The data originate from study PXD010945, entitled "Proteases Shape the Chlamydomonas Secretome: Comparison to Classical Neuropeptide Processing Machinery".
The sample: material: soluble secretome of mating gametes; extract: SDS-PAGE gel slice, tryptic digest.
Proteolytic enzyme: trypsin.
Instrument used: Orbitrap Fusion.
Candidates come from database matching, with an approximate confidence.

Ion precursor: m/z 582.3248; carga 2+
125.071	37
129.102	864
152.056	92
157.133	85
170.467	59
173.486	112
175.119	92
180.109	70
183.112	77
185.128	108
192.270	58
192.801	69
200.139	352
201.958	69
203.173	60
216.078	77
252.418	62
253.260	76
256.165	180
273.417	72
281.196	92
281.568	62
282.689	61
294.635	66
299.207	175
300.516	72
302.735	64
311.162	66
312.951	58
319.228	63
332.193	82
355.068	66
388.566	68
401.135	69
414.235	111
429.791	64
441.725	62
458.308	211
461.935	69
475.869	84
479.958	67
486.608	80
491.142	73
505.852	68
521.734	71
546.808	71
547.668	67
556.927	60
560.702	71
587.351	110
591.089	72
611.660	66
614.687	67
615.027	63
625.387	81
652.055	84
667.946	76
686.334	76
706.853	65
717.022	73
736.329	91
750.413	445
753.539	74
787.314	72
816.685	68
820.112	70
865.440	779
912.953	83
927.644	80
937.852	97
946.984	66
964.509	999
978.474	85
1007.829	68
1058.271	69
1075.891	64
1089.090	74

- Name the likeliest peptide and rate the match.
  AKVDYEAIVR [99%]

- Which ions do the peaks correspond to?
  y1 175.119, y4 458.308, y5 587.351, y6 750.413, y7 865.440, y8 964.509, y9++ 546.808, b2 200.139, b3 299.207, b4 414.235, b2-NH3 183.112, b3-H2O 281.196

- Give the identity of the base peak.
  mz=964.509; ion=y8; description=the last 8 residues (VDYEAIVR), charge 1+

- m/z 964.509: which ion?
  The peak at m/z 964.509 is y8: the last 8 residues (VDYEAIVR), charge 1+.

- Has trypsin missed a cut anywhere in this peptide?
  1 skipped, after K2.

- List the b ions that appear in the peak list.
  b2, b3 and b4.